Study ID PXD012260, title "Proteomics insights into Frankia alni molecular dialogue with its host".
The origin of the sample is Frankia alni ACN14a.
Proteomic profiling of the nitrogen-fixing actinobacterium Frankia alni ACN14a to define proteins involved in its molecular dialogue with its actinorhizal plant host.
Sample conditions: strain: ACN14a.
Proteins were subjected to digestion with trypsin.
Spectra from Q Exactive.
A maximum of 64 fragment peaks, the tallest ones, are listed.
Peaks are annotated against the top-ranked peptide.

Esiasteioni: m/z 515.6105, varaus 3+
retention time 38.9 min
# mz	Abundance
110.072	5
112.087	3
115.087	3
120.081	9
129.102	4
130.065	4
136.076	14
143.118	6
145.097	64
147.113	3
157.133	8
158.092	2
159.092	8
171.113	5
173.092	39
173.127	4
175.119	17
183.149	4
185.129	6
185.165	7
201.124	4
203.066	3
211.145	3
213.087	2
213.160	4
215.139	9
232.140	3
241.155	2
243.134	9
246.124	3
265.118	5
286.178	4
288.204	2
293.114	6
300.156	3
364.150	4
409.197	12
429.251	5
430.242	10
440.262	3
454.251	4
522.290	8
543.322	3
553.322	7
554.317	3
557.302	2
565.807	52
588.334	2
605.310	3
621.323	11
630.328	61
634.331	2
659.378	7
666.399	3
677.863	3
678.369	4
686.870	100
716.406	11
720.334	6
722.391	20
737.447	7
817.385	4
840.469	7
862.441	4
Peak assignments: y12++ 686.870; a2 145.097; y11++ 630.328; y10++ 565.807; b2 173.092; y13++ 722.391; y1 175.119; y11-H2O++ 621.323; y4 430.242; int LE-CO 215.139; int LE 243.134; y9++ 522.290; int AL-CO 157.133; immonium W 159.092; y8-NH3 840.469; int AL 185.129; y8++ 429.251; y12-H2O++ isotope 678.369; int IP-CO 183.149; b3 286.178; int IP 211.145; y12-H2O++ 677.863; y5 543.322; immonium R-NH3 112.087; y2 232.140; y1-NH3 158.092
Proposed peptide: TALESWGTRIPTGR
Confidence: 0.99
Formula: C67H109N21O21; Bond coverage: 10 of 13; Protein match: GTPase Der (der, Q0RNI4); Residues: 403-416; Measured neutral mass: 1543.810 Da; Residues whose order the peaks leave open: G7-R9, P11-T12